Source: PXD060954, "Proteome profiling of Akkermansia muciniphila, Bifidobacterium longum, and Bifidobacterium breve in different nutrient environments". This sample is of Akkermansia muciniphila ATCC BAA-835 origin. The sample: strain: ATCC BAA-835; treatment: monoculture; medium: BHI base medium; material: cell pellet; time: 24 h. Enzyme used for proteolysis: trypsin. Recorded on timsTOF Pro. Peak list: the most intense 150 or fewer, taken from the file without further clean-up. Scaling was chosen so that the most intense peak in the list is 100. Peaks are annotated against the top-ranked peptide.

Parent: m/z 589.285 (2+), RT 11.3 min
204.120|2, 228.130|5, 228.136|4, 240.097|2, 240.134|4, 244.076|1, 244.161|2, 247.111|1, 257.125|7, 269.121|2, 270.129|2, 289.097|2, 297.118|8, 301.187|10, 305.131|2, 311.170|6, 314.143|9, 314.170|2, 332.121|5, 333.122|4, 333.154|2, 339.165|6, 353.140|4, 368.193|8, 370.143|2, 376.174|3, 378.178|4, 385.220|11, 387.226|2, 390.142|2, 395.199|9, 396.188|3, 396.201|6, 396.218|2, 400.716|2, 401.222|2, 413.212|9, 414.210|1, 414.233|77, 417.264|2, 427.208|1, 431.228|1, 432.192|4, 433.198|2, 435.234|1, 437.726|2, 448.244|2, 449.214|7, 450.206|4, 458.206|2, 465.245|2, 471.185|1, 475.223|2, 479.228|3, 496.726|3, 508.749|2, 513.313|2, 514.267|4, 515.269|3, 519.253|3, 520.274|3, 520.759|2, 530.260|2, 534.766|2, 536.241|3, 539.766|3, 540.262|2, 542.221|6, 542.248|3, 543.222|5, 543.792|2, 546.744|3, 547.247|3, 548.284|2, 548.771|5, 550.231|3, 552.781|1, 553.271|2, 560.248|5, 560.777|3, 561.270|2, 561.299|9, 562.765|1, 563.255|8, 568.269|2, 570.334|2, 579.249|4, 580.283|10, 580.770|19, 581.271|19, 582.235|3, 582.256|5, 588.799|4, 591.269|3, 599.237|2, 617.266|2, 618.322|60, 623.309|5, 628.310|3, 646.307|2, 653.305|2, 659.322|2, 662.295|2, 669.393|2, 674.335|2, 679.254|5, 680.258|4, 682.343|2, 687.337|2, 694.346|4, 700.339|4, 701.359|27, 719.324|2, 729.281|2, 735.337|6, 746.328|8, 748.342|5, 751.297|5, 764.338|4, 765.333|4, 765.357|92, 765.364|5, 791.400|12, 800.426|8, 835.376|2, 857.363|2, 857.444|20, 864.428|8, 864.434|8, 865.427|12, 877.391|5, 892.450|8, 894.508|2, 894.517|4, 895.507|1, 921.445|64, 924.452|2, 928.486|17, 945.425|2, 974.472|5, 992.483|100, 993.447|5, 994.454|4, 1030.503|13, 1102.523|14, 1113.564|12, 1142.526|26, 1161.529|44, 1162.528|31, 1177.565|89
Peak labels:
240.097,b3-NH3+
257.125,b3+
314.170,internal VVD
339.165,b4-NH3+
519.253,b5+
542.248,y5-H2O+
560.248,y5+
580.283,parent-H2O++
580.770,parent-NH3++
581.271,parent-NH3++ isotope
618.322,b6+
659.322,y6+
921.445,y8+
974.472,y9-H2O+
992.483,y9+
1030.503,b10+
1177.565,parent+
Best match: ANAVYVVDTPE (prob. 65%)